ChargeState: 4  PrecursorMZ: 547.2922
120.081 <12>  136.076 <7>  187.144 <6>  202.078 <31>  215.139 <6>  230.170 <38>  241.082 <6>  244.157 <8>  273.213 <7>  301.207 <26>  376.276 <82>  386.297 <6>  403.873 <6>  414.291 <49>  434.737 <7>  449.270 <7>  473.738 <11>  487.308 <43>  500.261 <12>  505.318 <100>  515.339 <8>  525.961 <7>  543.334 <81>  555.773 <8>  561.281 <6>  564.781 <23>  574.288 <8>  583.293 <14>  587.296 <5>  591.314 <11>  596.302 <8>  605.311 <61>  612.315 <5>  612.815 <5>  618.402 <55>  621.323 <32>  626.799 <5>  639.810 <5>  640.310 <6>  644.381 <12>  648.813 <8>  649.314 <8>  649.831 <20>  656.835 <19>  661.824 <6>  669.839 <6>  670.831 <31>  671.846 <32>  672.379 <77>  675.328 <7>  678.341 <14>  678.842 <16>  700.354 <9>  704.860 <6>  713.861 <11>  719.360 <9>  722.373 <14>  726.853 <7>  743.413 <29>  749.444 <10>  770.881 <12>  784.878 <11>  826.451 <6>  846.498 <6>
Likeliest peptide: [+229.1629]-AIEEATTLEMPMLEK[+229.1629] with a sodium ion in place of a proton (+21.982 Da); the site is not settled, probability 0.90
Labelled peaks: internal TL-CO 187.144, internal TL 215.139, tag ion 230.170, y2-H2O(2+) 244.157, a1 273.213, b1 301.207, y1 376.276, a2 386.297, b2 414.291, y2-H2O 487.308, y2 505.318, a3 515.339, b3 543.334, y7-H2O(2+) 555.773, y7(2+) 564.781, y8-H2O(2+) 612.315, y8-NH3(2+) 612.815, y3 618.402, y8(2+) 621.323, a4 644.381, y9(2+) 671.846, b4 672.379, y10-NH3(2+) 713.861, y10(2+) 722.373, b5 743.413, y4 749.444, b6-H2O 826.451, y5 846.498

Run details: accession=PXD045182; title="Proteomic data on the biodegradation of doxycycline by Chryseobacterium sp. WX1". The sample analysed here came from Chryseobacterium sp. P567. Recorded for this sample: strain: WX1; material: cells; time: 24 h; medium: doxycycline degradation medium. The peptides come from proteins digested with trypsin. The mass spectrometer used was Orbitrap Exploris 480, with HCD as the fragmentation method.